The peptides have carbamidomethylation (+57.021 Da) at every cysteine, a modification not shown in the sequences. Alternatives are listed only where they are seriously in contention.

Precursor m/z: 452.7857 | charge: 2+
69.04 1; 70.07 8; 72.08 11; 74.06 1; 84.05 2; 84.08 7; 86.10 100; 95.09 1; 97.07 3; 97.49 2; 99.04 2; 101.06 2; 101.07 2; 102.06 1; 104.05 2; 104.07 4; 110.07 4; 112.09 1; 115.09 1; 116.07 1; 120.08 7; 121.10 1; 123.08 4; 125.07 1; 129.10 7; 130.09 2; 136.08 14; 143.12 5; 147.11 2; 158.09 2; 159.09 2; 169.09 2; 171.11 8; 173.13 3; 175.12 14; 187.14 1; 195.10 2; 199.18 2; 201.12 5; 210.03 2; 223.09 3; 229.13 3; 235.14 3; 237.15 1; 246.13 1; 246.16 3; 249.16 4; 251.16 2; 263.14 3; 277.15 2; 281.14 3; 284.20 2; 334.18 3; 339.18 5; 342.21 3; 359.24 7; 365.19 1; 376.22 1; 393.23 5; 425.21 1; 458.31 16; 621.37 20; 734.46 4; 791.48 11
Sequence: LGLYVLAR (confidence 0.50); else IGLYVLAR (confidence 0.50)
The I/L forms fit the peaks equally well.
Peaks accounted for for the leading candidate: imm V (72.08), imm L/I (86.10), imm R-17 (112.09), imm Y (136.08), a2 (143.12), y1-17 (158.09), b2 (171.11), y1 (175.12), y2-17 (229.13), int YV-28 (235.14), y2 (246.16), int LY-28 (249.16), int YV (263.14), int LY (277.15), b3 (284.20), int GLY (334.18), y3-17 (342.21), y3 (359.24), int LYV (376.22), y4 (458.31), y5 (621.37), y6 (734.46), y7 (791.48)

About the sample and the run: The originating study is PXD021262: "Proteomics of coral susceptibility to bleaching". Recorded for this sample: organism: Montipora capitata; material: coral tissue and skeletal matrix. The digest was prepared with trypsin. How were the spectra acquired? On Q Exactive, using HCD.